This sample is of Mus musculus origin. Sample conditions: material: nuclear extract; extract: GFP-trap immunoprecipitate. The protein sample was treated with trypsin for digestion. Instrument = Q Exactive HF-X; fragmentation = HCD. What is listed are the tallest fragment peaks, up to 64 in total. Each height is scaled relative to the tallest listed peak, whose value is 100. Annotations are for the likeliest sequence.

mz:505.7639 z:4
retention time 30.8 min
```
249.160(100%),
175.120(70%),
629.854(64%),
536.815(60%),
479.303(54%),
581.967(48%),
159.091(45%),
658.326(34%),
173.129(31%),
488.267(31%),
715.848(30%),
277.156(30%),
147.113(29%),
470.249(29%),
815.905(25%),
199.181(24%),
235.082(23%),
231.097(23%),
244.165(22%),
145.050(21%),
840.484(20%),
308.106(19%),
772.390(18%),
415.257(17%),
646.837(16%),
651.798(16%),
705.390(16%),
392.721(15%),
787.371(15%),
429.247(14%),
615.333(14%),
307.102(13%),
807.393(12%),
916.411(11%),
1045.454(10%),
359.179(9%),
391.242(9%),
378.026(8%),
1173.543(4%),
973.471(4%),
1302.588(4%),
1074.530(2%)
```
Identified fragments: 175.120 y1, 231.097 int ET, 249.160 a2, 277.156 b2, 470.249 y4, 581.967 y15+++, 651.798 y11++, 658.326 y6, 715.848 y12++, 772.390 y13++, 787.371 y7, 807.393 y14-NH3++, 815.905 y14++, 916.411 y8, 1045.454 y9, 1173.543 y10, 1302.588 y11
Interpretation: YLLSLKEKEEETSGHTR [99%]
Mass error: -0.4 ppm
Explained intensity: 45%
Protein match: DNA mismatch repair protein Msh6 (Msh6, P54276)
Location: 537-553
Protein's organism: Mus musculus
Stretches of unproven order: Y1-L2, T12-S13, G14-T16